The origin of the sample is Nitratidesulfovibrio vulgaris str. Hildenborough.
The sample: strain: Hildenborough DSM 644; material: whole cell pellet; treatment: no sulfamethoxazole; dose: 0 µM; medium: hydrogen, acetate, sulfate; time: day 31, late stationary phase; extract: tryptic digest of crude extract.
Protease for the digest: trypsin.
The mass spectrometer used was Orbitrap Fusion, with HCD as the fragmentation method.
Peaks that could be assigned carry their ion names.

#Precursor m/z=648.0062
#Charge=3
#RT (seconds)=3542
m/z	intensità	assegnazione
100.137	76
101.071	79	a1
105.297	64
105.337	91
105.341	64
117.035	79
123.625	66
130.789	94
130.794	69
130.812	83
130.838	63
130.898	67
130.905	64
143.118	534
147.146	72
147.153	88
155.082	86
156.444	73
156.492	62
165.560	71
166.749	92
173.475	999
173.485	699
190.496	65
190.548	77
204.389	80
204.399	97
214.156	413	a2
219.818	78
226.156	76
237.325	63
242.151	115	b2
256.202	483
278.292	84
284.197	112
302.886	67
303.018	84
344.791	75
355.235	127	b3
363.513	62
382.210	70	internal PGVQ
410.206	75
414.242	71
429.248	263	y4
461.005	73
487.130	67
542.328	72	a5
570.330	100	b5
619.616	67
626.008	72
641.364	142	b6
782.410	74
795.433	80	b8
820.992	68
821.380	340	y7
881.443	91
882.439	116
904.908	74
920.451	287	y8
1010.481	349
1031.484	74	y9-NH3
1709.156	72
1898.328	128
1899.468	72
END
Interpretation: [+57.0215]-AILSQAPGVQVYDNPGQK
Probability: 40%
Neutral mass: 1940.997 Da